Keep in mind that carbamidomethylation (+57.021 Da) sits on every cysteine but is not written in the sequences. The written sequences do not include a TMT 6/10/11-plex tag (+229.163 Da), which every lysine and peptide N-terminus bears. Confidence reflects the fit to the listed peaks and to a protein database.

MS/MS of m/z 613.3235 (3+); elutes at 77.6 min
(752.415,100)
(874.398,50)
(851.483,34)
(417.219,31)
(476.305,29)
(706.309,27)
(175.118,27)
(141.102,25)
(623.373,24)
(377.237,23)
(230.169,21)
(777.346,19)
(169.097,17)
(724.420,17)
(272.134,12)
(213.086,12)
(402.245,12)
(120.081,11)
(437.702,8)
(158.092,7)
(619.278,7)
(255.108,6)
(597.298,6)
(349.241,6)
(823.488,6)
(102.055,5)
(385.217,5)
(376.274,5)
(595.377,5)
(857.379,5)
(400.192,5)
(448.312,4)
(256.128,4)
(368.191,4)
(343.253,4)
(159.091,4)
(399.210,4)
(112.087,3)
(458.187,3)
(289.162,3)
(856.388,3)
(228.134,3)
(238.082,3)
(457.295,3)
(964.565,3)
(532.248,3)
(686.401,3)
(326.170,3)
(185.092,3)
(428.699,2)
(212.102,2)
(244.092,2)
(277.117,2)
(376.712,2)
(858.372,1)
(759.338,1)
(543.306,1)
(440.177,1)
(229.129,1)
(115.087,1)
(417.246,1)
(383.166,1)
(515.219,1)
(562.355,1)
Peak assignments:
752.42 → b4
874.40 → y8
851.48 → b5
417.22 → y3
476.31 → b2
706.31 → y6
175.12 → y1
141.10 → internal PA-28
623.37 → b3
377.24 → b1
230.17 → whole tag
777.35 → y7
169.10 → internal PA
724.42 → a4
272.13 → y2-17
120.08 → F immonium
437.70 → y8^2
158.09 → y1-17
619.28 → y5
349.24 → a1
823.49 → a5
102.06 → E immonium
595.38 → a3
857.38 → y8-17
400.19 → y3-17
448.31 → a2
256.13 → internal PAS
399.21 → y3-18
112.09 → R-17 immonium
458.19 → internal PASSD
289.16 → y2
856.39 → y8-18
964.57 → b6
532.25 → y4
428.70 → y8-18^2
244.09 → internal DQ
277.12 → internal FE
759.34 → y7-18
515.22 → y4-17
Peptide call: FVFEVIPASSDQNR
Conf.: 99%
Other possibilities: n/a
PTMs: only the fixed ones
Theoretical neutral mass: 1836.9573 Da
Precursor error: -4.7 ppm
Source protein: Rho GTPase-activating protein 25 (Arhgap25, Q8BYW1)
Organism: Mus musculus
Measured neutral mass: 1836.949 Da
Residues the ladder does not order: none

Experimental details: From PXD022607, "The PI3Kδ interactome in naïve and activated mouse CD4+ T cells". The biological material was derived from Mus musculus. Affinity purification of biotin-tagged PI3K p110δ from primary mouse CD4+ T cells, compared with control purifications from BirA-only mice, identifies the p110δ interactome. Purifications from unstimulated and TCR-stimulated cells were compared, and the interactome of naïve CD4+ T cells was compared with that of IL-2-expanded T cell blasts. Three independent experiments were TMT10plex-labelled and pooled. Sample details: material: CD4+ T cell blasts; extract: streptavidin affinity purification; mixed: p110δ-AviTag vs control pull-down, unstimulated vs TCR-stimulated. The proteins had been digested by trypsin. Mass spectrometer: Q Exactive Plus. Fragmentation method: HCD.